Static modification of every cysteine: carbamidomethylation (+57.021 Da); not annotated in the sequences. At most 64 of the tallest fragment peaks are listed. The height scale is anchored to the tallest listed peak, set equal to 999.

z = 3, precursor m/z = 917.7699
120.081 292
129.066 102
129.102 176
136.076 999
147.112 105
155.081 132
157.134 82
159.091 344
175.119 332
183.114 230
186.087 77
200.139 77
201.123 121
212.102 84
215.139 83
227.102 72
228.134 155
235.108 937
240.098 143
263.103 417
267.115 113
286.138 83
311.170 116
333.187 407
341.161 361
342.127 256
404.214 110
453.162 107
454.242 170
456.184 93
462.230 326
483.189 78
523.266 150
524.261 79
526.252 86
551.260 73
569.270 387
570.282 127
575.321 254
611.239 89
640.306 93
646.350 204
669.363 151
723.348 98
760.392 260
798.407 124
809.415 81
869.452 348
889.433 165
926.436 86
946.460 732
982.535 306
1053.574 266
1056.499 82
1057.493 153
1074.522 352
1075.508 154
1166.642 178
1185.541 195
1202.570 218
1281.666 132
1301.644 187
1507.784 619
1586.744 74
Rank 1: DFYPGWLDATAGGVVQQGENALESAR [90%]
Mods: none; Molecular formula: C121H179N33O41; Theoretical neutral mass: 2750.2936 Da; Error: -2.1 ppm; Explained intensity: 61%; Bonds covered: 12 of 25; Measured neutral mass: 2750.288 Da; Residues whose order the peaks leave open: D1-F2, Y3-V14, S24-A25
Annotation: F immonium = 120.081, int. AG = 129.066, Y immonium = 136.076, int. PG = 155.081, W immonium = 159.091, y1 = 175.119, int. QG = 186.087, int. VQ-28 = 200.139, int. VQ = 228.134, a2 = 235.108, b2 = 263.103, y3 = 333.187, int. PGW = 341.161, int. PGWL = 454.242, y4 = 462.230, int. PGWLD = 569.270, y5 = 575.321, int. PGWLDA = 640.306, y6 = 646.350, y7 = 760.392, y8 = 889.433, y9 = 946.460, y10-18 = 1056.499, y10-17 = 1057.493, y10 = 1074.522, y11-17 = 1185.541, y11 = 1202.570, y12 = 1301.644

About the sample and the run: The study's record names Candida albicans and Proteus mirabilis HI4320. Recorded for this sample: strain: HI4320; medium: KBM cell culture medium; treatment: none (unconditioned medium); time: 5 h. Enzyme used for proteolysis: trypsin. Run on Q Exactive HF.